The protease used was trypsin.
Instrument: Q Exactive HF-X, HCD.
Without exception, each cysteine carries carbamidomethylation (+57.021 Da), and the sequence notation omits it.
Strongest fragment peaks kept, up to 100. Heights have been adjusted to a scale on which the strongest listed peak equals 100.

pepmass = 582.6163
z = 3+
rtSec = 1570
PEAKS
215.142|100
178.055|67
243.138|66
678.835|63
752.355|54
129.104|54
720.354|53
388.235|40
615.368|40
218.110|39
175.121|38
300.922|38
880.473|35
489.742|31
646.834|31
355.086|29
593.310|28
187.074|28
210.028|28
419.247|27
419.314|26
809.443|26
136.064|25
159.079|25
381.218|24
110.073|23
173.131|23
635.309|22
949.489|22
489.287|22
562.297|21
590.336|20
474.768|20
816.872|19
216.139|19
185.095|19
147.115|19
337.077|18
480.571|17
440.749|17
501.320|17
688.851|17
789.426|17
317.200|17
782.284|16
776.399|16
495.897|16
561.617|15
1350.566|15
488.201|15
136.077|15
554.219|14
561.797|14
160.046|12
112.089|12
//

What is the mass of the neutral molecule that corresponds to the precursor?
Computed: 1744.827 Da. Method: (m/z − 1.00728) × 3.

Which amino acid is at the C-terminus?
Arginine, R.

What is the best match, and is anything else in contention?
IEM[+15.9949]SM[+15.9949]NQAGHNIAAAR (0.99)

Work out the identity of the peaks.
* 110.073 = imm. H
* 112.089 = imm. R-NH3
* 175.121 = y1
* 215.142 = a2
* 243.138 = b2
* 317.200 = y3
* 388.235 = y4
* 440.749 = y9++
* 501.320 = y5
* 561.797 = y11++
* 615.368 = y6
* 635.309 = y12++
* 646.834 = y13-CH4SO++
* 678.835 = y13++
* 720.354 = y14-CH4SO++
* 752.355 = y14++
* 809.443 = y8
* 816.872 = y15++
* 880.473 = y9

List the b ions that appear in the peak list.
b2.